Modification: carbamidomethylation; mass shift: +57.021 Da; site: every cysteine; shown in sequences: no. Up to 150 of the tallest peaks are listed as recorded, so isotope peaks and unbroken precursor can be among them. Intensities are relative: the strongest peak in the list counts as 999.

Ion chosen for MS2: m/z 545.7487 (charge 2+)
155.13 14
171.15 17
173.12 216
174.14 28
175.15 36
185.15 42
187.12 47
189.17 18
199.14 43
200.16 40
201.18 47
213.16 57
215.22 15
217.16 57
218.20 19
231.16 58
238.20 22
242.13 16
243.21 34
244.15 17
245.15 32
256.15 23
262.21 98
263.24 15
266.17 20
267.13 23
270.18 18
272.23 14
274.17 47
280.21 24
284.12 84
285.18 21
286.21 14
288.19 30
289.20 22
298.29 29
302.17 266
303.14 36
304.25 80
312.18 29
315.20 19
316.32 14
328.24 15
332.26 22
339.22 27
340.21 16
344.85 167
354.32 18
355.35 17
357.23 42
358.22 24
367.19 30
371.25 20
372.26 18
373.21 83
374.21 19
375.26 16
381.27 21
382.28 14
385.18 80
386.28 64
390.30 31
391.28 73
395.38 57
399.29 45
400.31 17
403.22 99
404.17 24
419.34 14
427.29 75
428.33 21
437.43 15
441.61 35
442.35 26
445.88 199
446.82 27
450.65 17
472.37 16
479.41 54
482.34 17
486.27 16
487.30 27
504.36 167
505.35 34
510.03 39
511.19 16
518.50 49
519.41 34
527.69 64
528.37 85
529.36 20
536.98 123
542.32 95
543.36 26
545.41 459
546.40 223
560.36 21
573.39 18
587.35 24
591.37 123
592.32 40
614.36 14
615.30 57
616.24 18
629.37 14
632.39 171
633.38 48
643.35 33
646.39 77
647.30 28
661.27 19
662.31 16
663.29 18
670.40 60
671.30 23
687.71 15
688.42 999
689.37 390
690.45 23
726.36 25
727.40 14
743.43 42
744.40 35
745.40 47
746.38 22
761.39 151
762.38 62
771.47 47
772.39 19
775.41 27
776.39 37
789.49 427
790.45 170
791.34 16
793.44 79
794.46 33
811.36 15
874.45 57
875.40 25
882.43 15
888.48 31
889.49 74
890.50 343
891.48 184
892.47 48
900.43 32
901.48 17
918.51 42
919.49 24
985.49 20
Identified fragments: y2 at 262.21, y3 at 391.28, y4 at 504.36, y5 at 591.37, y6 at 688.42, y6^2 at 344.85, y7 at 789.49, y8 at 918.51, b2 at 173.12, b3 at 302.17, b4 at 403.22, b6 at 587.35, y2-NH3 at 245.15, y3-H2O at 373.21, y4-NH3 at 487.30, y6-H2O at 670.40, y7-H2O at 771.47, b3-H2O at 284.12, b4-H2O at 385.18, a3 at 274.17, precursor-H2O^2 at 536.98, b4 13C at 404.17, y4 13C at 505.35, y5 13C at 592.32, y6 13C at 689.37, y7 13C at 790.45, y8 13C at 919.49
Call: DGETPSLEDK
Assignment confidence: 99%
Lower-ranked matches: n/a
Molecular formula: C44H71N11O21
Intensity explained: 43%
Backbone bonds with an ion: 7 of 9
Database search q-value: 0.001
Precursor neutral mass: 1089.483 Da

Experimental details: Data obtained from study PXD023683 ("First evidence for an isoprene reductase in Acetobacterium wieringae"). The sample: organism: enrichment culture (Acetobacterium wieringae and Comamonas sp.); material: cells; medium: H2/bicarbonate minimal medium; treatment: isoprene; time: 10 days. Digestion: trypsin. For these measurements the instrument was Orbitrap Fusion Lumos and fragmentation was done by HCD. Fragment masses are of low resolution, good to about 0.5 m/z.